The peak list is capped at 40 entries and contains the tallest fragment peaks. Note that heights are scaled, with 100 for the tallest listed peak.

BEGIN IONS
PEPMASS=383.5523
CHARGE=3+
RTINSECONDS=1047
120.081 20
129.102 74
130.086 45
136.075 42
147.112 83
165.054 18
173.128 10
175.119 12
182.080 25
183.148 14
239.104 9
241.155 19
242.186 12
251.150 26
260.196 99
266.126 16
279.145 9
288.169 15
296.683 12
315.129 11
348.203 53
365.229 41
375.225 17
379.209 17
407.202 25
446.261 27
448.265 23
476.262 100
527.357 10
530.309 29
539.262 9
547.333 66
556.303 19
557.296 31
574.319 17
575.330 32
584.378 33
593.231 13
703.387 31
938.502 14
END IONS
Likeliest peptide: PLHQVQADLK
Certainty: 99%
Formula: C51H85N15O15
Theoretical neutral mass: 1147.6350 Da
Mass error: +0.1 ppm
Explained intensity: 72%
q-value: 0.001
Neutral mass: 1147.635 Da
Peaks accounted for: 129.102 y1-H2O, 130.086 y1-NH3, 147.112 y1, 183.148 a2, 242.186 y2-H2O, 251.150 int LH, 260.196 y2, 266.126 int HQ, 288.169 b5 2+, 315.129 int QAD, 348.203 b3, 375.225 y3, 379.209 int LHQ, 446.261 y4, 448.265 a4, 476.262 b4, 547.333 a5, 556.303 y5-H2O, 557.296 y5-NH3, 574.319 y5, 575.330 b5, 703.387 b6, 938.502 y8

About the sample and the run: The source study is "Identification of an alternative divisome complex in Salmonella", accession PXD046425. The sample material stems from Salmonella enterica subsp. enterica serovar Typhimurium str. SL1344. Conditions of this sample: strain: SL1344; material: membrane protein pull-down; genotype: deletion of PBP3SAL; medium: LB pH 4.6; time: mid-exponential phase; extract: NP-40 solubilised membrane proteins. The protein sample was treated with trypsin for digestion. Instrument = Orbitrap Exploris 240.